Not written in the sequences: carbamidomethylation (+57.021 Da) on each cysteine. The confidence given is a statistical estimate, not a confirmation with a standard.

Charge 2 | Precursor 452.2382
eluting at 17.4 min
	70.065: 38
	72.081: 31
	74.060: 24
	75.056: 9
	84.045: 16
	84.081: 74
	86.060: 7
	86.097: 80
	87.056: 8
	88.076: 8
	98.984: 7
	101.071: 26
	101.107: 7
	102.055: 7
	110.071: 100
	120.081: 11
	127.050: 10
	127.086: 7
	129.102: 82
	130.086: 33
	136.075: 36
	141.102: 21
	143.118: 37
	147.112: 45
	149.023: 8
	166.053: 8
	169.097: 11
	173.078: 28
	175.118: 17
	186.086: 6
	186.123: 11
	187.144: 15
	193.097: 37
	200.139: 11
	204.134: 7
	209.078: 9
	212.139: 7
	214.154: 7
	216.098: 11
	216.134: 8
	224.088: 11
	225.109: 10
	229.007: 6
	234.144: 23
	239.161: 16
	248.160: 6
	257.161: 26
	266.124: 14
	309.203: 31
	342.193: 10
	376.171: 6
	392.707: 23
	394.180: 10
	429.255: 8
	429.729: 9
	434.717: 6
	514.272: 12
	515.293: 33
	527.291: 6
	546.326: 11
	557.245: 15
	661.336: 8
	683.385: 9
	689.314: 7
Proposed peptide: HQQYLSK, very likely
Calculated mass: 902.4610 Da
Precursor error: +0.9 ppm
Precursor neutral mass: 902.462 Da
Residues the ladder does not order: H1-Q2
Identified fragments:
	70.065: 38 ?
	72.081: 31 ?
	74.060: 24 ?
	75.056: 9 ?
	84.045: 16 imm. Q-NH3
	84.081: 74 imm. K-NH3
	86.060: 7 ?
	86.097: 80 imm. L/I
	87.056: 8 ?
	88.076: 8 ?
	98.984: 7 ?
	101.071: 26 imm. Q
	101.107: 7 imm. K
	102.055: 7 ?
	110.071: 100 imm. H
	120.081: 11 ?
	127.050: 10 ?
	127.086: 7 ?
	129.102: 82 y(1)-H2O
	130.086: 33 y(1)-NH3
	136.075: 36 imm. Y
	141.102: 21 ?
	143.118: 37 ?
	147.112: 45 y(1)
	149.023: 8 ?
	166.053: 8 ?
	169.097: 11 ?
	173.078: 28 ?
	175.118: 17 ?
	186.086: 6 ?
	186.123: 11 ?
	187.144: 15 ?
	193.097: 37 ?
	200.139: 11 ?
	204.134: 7 ?
	209.078: 9 ?
	212.139: 7 ?
	214.154: 7 ?
	216.098: 11 ?
	216.134: 8 y(2)-H2O
	224.088: 11 ?
	225.109: 10 ?
	229.007: 6 ?
	234.144: 23 y(2)
	239.161: 16 ?
	248.160: 6 ?
	257.161: 26 ?
	266.124: 14 b(2)
	309.203: 31 ?
	342.193: 10 ?
	376.171: 6 b(3)-H2O
	392.707: 23 ?
	394.180: 10 b(3)
	429.255: 8 ?
	429.729: 9 ?
	434.717: 6 ?
	514.272: 12 ?
	515.293: 33 ?
	527.291: 6 ?
	546.326: 11 ?
	557.245: 15 b(4)
	661.336: 8 ?
	683.385: 9 ?
	689.314: 7 ?

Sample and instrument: Sample conditions: material: liver. Peptides were produced with trypsin as the protease. Tandem mass spectra were obtained by HCD.